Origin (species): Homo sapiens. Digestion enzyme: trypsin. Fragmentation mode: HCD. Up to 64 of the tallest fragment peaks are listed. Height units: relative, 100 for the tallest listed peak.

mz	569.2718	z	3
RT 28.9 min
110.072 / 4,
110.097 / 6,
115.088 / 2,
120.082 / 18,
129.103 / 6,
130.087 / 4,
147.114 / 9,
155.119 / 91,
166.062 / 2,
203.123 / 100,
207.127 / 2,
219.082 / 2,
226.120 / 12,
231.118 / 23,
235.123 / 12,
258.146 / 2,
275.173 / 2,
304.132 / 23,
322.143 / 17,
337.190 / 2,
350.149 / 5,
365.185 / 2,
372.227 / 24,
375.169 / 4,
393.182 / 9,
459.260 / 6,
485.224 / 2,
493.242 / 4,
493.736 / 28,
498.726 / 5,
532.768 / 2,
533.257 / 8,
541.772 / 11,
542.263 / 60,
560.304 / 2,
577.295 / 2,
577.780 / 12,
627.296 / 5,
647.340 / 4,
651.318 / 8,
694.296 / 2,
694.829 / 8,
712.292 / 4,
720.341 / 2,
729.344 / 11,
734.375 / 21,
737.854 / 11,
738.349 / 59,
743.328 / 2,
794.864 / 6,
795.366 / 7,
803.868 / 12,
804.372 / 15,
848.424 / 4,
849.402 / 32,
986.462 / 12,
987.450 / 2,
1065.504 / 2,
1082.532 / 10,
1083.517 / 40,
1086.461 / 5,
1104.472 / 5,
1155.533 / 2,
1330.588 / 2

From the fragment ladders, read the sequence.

Taking the precursor at m/z 569.2718 with its charge of 3+, we get a neutral mass of 1704.794 Da.

The y series is read from the C-terminus and starts from water plus a proton (19.018):
y1 147.114: +128.096 = K
y2 275.173: +128.059 = Q
y3 372.227: +97.054 = P
y4 459.260: +87.033 = S
y5 560.304: +101.044 = T
y6 647.340: +87.036 = S
y7 734.375: +87.035 = S
y8 849.402: +115.027 = a gap consistent with D
y9 986.462: +137.060 = H
y10 1083.517: +97.055 = P
Remainder from the last y ion to MH+: 622.28 = an open gap

b series, N-terminal residue first, counted from a proton (1.007):
b2 231.118: +230.111 = a gap, perhaps M + V
b ion 720.341: +489.223 = an open gap

The complement of y 1083.517 lies 392.17 from b 231.118: an open gap

From these steps alone: [230.111][392.17]PH[115.027]SSTSPQK.

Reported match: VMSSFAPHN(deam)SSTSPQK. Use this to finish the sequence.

Gap 230.111 -> VM (230.109)
Gap 392.17 -> SSFA (392.170)
Gap 115.027 -> N(deam) (115.027)
Peptide mass: 1704.778 Da (calculated).

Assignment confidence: 0.99
Peak identities: imm H = 110.072; imm F = 120.082; y1-18 = 129.103; y1-17 = 130.087; y1 = 147.114; a2 = 203.123; int. PH-28 = 207.127; int. MS = 219.082; int. PQ = 226.120; b2 = 231.118; int. PH = 235.123; y2-17 = 258.146; y2 = 275.173; int. SSF-18 = 304.132; int. SSF = 322.143; int. PHN(deam) = 350.149; y3 = 372.227; int. SSFA = 393.182; y4 = 459.260; y9-17^2+ = 485.224; y9^2+ = 493.736; y10-18^2+ = 533.257; y10^2+ = 542.263; y5 = 560.304; y11^2+ = 577.780; y6 = 647.340; y12^2+ = 651.318; y13^2+ = 694.829; b7 = 720.341; y14-18^2+ = 729.344; y7 = 734.375; y14^2+ = 738.349; y15-18^2+ = 794.864; y15-18^2+ isotope = 795.366; y15^2+ = 803.868; y15^2+ isotope = 804.372; y8 = 849.402; y9 = 986.462; y10-18 = 1065.504; y10 = 1083.517